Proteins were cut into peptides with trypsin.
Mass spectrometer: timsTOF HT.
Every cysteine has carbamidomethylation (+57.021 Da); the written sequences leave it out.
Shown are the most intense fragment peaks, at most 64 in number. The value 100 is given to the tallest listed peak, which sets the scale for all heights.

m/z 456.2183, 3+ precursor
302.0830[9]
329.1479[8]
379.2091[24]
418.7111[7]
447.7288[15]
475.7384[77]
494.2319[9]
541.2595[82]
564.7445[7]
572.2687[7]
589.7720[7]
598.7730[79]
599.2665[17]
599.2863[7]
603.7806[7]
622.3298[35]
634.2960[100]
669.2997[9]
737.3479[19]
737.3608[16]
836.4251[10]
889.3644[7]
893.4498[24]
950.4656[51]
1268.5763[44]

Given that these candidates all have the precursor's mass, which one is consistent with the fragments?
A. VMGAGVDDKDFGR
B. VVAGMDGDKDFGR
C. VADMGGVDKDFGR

Final answer: C, VADMGGVDKDFGR.

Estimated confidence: 0.99
Peak annotations:
329.1479 internal GGVD
379.2091 y(3)
418.7111 y(7)++
475.7384 y(9)++
494.2319 y(4)
541.2595 y(10)++
589.7720 y(11)-H2O++
598.7730 y(11)++
622.3298 y(5)
634.2960 y(12)++
737.3608 y(6)
836.4251 y(7)
893.4498 y(8)
950.4656 y(9)